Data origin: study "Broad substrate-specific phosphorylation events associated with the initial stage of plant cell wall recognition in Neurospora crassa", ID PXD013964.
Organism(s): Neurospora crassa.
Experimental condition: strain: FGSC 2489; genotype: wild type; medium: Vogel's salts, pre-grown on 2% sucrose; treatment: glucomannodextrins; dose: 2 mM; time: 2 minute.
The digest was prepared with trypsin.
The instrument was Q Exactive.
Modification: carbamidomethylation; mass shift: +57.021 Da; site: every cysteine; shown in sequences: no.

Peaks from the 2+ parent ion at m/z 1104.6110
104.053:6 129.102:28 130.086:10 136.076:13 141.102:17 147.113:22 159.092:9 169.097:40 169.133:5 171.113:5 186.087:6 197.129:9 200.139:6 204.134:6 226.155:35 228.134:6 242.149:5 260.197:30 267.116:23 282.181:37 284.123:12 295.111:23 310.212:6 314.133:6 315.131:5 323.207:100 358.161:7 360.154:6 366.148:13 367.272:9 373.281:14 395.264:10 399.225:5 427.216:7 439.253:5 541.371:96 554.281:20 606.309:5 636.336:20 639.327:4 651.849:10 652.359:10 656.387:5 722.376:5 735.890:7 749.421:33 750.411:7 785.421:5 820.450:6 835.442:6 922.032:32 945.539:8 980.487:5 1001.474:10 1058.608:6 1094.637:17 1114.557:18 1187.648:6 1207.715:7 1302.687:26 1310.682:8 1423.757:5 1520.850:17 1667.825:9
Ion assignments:
  104.053 imm(M)
  129.102 y1-H2O
  130.086 y1-NH3
  136.076 imm(Y)
  141.102 int. AP-CO
  147.113 y1
  169.097 int. AP
  169.133 int. PV-CO
  197.129 int. PV
  226.155 int. PK
  260.197 y2
  267.116 a2
  282.181 int. PAI
  284.123 int. DPA
  295.111 b2
  310.212 int. IPV
  314.133 int. PTD
  323.207 int. PPK
  358.161 int. IED
  366.148 b3
  373.281 y3
  395.264 int. PAIL
  427.216 int. PTDI
  439.253 int. PVIE
  541.371 y5
  554.281 int. PVIED
  606.309 b11^2+
  636.336 int. PPKPTD
  656.387 y6
  922.032 y17^2+
  1001.474 b9
  1094.637 y10
  1114.557 b10
  1207.715 y11
  1310.682 b12
  1423.757 b13
  1520.850 y14
  1667.825 b15
Putative peptide: MYAPPKPTDIPVIEDPAILK [highly likely, 90%]
Bonds covered: 13 of 19 | Organism: Neurospora crassa | Neutral mass: 2207.207 Da